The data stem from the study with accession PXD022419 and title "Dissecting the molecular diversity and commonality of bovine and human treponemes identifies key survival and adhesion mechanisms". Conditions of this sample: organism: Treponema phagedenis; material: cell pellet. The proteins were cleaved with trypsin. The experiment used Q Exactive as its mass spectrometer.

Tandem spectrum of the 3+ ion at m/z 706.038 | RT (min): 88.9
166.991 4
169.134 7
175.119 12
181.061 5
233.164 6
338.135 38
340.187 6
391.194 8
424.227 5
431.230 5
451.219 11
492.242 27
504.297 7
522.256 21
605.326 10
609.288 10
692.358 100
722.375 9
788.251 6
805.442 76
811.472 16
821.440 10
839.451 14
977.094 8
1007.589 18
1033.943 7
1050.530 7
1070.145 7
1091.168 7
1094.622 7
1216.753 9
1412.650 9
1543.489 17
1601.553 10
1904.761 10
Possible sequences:
1. EPELASIVLNNMLSITSER 90%
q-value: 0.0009; Neutral mass: 2115.092 Da; Residues the ladder does not order: E1-V8, L9-N10, N11-M12, S17-E18
Peaks accounted for: 175.12 y1; 338.14 b3-H2O; 340.19 int. PEL; 391.19 y3; 451.22 b4-H2O; 492.24 y4; 522.26 b5-H2O; 605.33 y5; 609.29 b6-H2O; 692.36 y6; 722.38 b7-H2O; 805.44 y7; 821.44 b8-H2O; 839.45 b8; 1050.53 y9